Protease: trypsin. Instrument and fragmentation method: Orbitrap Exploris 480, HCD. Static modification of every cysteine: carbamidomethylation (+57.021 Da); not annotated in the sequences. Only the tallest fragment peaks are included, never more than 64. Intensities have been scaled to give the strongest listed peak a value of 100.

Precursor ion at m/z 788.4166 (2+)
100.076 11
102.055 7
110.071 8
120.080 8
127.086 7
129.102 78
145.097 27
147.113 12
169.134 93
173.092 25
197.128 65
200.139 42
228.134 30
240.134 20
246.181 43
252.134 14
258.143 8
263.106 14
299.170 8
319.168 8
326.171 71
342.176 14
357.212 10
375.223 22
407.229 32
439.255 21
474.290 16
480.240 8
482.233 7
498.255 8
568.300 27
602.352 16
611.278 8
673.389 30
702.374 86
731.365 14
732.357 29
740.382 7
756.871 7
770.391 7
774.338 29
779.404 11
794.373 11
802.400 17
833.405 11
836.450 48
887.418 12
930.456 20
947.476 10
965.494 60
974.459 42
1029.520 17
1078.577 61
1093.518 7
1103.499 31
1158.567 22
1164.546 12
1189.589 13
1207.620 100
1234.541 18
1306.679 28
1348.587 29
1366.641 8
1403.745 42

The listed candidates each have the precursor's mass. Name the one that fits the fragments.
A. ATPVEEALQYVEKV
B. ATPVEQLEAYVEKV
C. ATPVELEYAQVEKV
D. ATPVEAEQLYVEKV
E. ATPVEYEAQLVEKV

Chosen: C (ATPVELEYAQVEKV). Number of matched b and y ions: 10 for A, 10 for B, 15 for C, 10 for D and 10 for E.

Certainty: 0.99
Annotation: y2 246.181, y3 375.223, y4 474.290, y5 602.352, y6 673.389, y7 836.450, y8 965.494, y9 1078.577, y10 1207.620, y11 1306.679, y12 1403.745, y12++ 702.374, b2 173.092, b5 498.255, b7 740.382, y1-H2O 100.076, y3-H2O 357.212, y8-H2O 947.476, b3-H2O 252.134, b5-H2O 480.240, a2 145.097, parent-H2O++ 779.404, internal PV-CO 169.134, internal PV 197.128, internal EK-H2O 240.134, internal EK 258.143, internal AQV 299.170, internal PVE 326.171, internal PVEL 439.255, internal PVELE 568.300, internal PVELEY 731.365, immonium E 102.055
Probably mixed in: NLNMESIYEYGSR, 2+, precursor 788.37. Ions: b2 228.134, b3 342.176, y4 482.233, y5 611.278, y6 774.338, y8 974.459, y9 1103.499, y10 1234.541, y11 1348.587